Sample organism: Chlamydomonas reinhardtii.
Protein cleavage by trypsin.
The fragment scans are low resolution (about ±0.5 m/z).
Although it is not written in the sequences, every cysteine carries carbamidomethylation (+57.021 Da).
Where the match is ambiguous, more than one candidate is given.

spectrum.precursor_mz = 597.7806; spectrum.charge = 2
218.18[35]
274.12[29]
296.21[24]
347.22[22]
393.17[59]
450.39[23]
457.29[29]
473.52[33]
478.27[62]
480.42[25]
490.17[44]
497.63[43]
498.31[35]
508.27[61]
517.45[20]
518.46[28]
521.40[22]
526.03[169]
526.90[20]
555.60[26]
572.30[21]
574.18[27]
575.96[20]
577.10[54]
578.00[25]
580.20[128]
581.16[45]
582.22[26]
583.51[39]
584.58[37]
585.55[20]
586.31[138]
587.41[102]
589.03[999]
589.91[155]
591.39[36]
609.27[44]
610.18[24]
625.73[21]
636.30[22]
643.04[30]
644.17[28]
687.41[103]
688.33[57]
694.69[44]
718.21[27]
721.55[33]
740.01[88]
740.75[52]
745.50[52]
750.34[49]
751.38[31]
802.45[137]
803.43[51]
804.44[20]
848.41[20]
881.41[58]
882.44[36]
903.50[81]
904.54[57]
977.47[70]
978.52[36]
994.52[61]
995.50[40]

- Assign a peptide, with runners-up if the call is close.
  GSFTDTPAAEAK
Assignment confidence: secure

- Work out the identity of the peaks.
  218.18 y2, 274.12 b3-18, 347.22 y3, 393.17 b4, 490.17 b5-18, 508.27 b5, 526.03 y10^2, 586.31 y6, 589.03 prec-18^2, 609.27 b6, 687.41 y7, 802.45 y8, 803.43 y8 M+1, 848.41 b9, 903.50 y9, 904.54 y9 M+1, 977.47 b10, 978.52 b10 M+1

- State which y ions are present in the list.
  y2, y3, y6, y7, y8, y9 and y10.

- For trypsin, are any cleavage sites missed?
  Missed sites: 0.

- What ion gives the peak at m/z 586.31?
  The peak at m/z 586.31 is y6: the last 6 residues (PAAEAK), charge 1+.